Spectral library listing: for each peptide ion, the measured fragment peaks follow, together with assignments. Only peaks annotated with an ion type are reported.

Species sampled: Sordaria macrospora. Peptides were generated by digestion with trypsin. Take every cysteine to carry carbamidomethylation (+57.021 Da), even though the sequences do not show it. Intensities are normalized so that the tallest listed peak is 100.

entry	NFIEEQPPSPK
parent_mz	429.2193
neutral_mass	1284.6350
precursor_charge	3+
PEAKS
[102.0553, 9] [E immonium]
[120.0808, 8] [F immonium]
[129.1021, 3] [y1-H2O]
[147.1127, 4] [y1]
[215.1381, 5] [int(IE-CO)]
[226.1545, 6] [y2-H2O]
[234.1235, 26] [a2]
[243.1334, 8] [int(IE)]
[244.1651, 29] [y2]
[262.1183, 22] [b2]
[282.1445, 8] [int(PPS)]
[331.1962, 11] [y3]
[372.1766, 6] [int(IEE)]
[375.2021, 24] [b3]
[410.2375, 11] [y4-H2O]
[504.2456, 8] [b4]
[507.2891, 3] [y5-H2O]
[525.3032, 100] [y5]
[636.3298, 6] [y6-NH3]
//
Probability correct: 0.99

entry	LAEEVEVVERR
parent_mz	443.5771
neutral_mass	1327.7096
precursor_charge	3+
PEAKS
[112.0870, 2] [R-NH3 immonium]
[157.1334, 24] [a2]
[166.1136, 2] [y2²⁺]
[173.0923, 3] [int(AE-CO)]
[175.1186, 11] [y1]
[185.1283, 13] [b2]
[201.0870, 6] [int(AE)]
[201.1226, 3] [int(EV-CO)]
[229.1180, 4] [int(EV)]
[231.0977, 2] [int(EE-CO)]
[241.0821, 2] [int(EE-H2O)]
[259.0928, 4] [int(EE)]
[329.7036, 6] [y5²⁺]
[330.1290, 4] [int(AEE)]
[331.2199, 10] [y2]
[340.1524, 3] [int(EEV-H2O)]
[358.1605, 2] [int(EEV)]
[394.2249, 4] [y6²⁺]
[499.2754, 4] [y8-H2O²⁺]
[508.2790, 15] [y8²⁺]
[542.3028, 6] [y4-NH3]
[559.3292, 2] [y4]
[572.8022, 53] [y9²⁺]
[641.3682, 6] [y5-NH3]
[658.3970, 2] [y5]
[770.4131, 6] [y6-NH3]
[787.4393, 4] [y6]
[869.4830, 3] [y7-NH3]
[1126.5830, 16] [y9-H2O]
[1215.6304, 100] [y10]
//
Probability correct: 0.99

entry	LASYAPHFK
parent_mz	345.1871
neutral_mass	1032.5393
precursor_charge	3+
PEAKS
[84.0810, 4] [K-NH3 immonium]
[86.0968, 100] [L/I immonium]
[110.0716, 4] [H immonium]
[129.1022, 5] [y1-H2O]
[130.0867, 3] [y1-NH3]
[136.0755, 40] [Y immonium]
[147.1122, 4] [y1]
[157.1335, 30] [a2]
[159.0763, 8] [int(AS)]
[185.1280, 10] [b2]
[223.1073, 67] [int(SY-CO)]
[235.1197, 21] [int(PH)]
[251.1024, 17] [int(SY)]
[257.1395, 2] [int(HF-CO)]
[264.6487, 2] [y4²⁺]
[285.1336, 11] [int(HF)]
[294.1806, 15] [y2]
[304.1299, 7] [int(ASY-H2O)]
[306.1555, 6] [int(APH)]
[322.1409, 5] [int(ASY)]
[382.1842, 2] [int(PHF)]
[431.2393, 24] [y3]
[453.2237, 2] [int(APHF)]
[469.2162, 2] [int(YAPH)]
[510.2771, 5] [y4-H2O]
[528.2927, 52] [y4]
[599.3297, 34] [y5]
[762.3907, 15] [y6]
[849.4232, 6] [y7]
//
Probability correct: 0.99

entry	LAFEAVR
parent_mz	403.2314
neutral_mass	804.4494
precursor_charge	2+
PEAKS
[86.0966, 100] [L/I immonium]
[120.0810, 25] [F immonium]
[143.1180, 1] [int(AV-CO)]
[157.1334, 44] [a2]
[158.0921, 2] [y1-NH3]
[171.1129, 5] [int(AV)]
[175.1186, 12] [y1]
[185.1281, 23] [b2]
[191.1174, 4] [int(AF-CO)]
[219.1118, 2] [int(AF)]
[249.1227, 7] [int(FE-CO)]
[257.1597, 2] [y2-NH3]
[274.1865, 2] [y2]
[277.1176, 5] [int(FE)]
[311.1699, 3] [y5²⁺]
[328.1963, 2] [y3-NH3]
[345.2244, 22] [y3]
[348.1553, 4] [int(AFE)]
[456.2547, 1] [y4-H2O]
[474.2661, 17] [y4]
[621.3332, 44] [y5]
[692.3751, 18] [y6]
//
Probability correct: 0.99